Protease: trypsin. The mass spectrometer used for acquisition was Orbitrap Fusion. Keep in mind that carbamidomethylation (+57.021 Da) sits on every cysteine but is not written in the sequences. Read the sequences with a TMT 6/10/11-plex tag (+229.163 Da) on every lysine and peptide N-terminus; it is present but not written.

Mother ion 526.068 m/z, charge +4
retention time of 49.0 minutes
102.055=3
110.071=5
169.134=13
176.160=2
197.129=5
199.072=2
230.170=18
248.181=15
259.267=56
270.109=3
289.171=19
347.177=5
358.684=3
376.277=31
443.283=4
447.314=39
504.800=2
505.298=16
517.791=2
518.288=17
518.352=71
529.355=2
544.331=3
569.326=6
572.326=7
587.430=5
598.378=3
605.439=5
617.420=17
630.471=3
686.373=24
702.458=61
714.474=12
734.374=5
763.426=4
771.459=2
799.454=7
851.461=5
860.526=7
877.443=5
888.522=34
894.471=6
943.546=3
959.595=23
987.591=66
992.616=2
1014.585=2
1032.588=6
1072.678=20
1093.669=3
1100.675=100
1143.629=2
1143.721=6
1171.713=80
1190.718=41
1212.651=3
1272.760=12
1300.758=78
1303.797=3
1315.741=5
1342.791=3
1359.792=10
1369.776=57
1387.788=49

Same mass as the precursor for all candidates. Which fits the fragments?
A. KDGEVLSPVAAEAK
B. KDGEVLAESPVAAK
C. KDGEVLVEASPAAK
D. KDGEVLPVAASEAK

Answer B: KDGEVLAESPVAAK. Matched b and y ions: 8 for A, 14 for B, 9 for C and 8 for D.

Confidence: confident, 99%
Peak assignments: 376.277 is y1, 447.314 is y2, 518.352 is y3, 617.420 is y4, 714.474 is y5, 1342.791 is y11, 587.430 is b1, 702.458 is b2, 888.522 is b4, 987.591 is b5, 1100.675 is b6, 1171.713 is b7, 1300.758 is b8, 1387.788 is b9, 1369.776 is b9-H2O, 860.526 is a4, 959.595 is a5, 1072.678 is a6, 1143.721 is a7, 1272.760 is a8, 1359.792 is a9, 169.134 is int PV-CO, 197.129 is int PV, 102.055 is imm E, 230.170 is cleaved tag